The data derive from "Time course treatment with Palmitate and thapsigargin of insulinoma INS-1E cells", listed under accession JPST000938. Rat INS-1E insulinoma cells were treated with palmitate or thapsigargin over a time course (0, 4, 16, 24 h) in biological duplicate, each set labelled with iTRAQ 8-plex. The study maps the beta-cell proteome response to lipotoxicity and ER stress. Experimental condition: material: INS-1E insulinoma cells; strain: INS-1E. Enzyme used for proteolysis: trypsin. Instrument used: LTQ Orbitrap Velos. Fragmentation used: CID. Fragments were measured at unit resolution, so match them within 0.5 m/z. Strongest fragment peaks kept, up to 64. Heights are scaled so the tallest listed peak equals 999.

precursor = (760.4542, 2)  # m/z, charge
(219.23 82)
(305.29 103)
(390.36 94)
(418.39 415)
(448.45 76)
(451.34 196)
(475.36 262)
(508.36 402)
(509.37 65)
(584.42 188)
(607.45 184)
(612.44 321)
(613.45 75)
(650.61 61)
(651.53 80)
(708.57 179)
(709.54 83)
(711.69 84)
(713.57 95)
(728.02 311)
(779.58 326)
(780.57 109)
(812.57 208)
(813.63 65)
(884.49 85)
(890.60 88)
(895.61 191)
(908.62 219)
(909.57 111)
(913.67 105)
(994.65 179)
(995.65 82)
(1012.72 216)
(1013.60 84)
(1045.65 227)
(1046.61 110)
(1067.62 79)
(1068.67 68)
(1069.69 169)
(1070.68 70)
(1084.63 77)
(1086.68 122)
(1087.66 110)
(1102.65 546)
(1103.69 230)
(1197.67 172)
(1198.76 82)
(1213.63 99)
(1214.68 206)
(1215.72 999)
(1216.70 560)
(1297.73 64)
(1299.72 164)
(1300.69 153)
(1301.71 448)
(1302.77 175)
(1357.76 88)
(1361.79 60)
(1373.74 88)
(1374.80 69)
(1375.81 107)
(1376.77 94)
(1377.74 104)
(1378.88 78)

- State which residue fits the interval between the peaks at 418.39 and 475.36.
  The separation is 56.97, consistent with glycine (G) at residue mass 57.02.

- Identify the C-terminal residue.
  Lysine, K.

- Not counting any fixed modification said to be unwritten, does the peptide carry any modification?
  Yes. To report: an iTRAQ 8-plex tag on the N-terminus and an iTRAQ 8-plex tag on K9.

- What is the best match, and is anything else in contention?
  (itraq8)-LGHEATVGK(itraq8) (prob. 0.99)

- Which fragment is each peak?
  y8+ (1102.65), b1+ (418.39), y2+ (508.36), y5+ (779.58), b3+ (612.44), b2+ (475.36), y8+ 13C (1103.69), y7+ (1045.65), y6+ (908.62), b7+ (1012.72), b5+ (812.57), y1+ (451.34), b6-H2O+ (895.61), a3+ (584.42), y3+ (607.45), b7-H2O+ (994.65), y4+ (708.57), b8+ (1069.69), y6+ 13C (909.57), y7+ 13C (1046.61), y5+ 13C (780.57), b6+ (913.67), a1+ (390.36), y6-H2O+ (890.60), b7+ 13C (1013.60), y4+ 13C (709.54), b7-H2O+ 13C (995.65), y8-H2O+ (1084.63), b6-H2O++ (448.45), b3+ 13C (613.45), b8+ 13C (1070.68), b5+ 13C (813.63), y2+ 13C (509.37)

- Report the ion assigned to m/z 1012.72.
  m/z 1012.72 represents b7+, namely the first 7 residues (LGHEATV), charge 1+.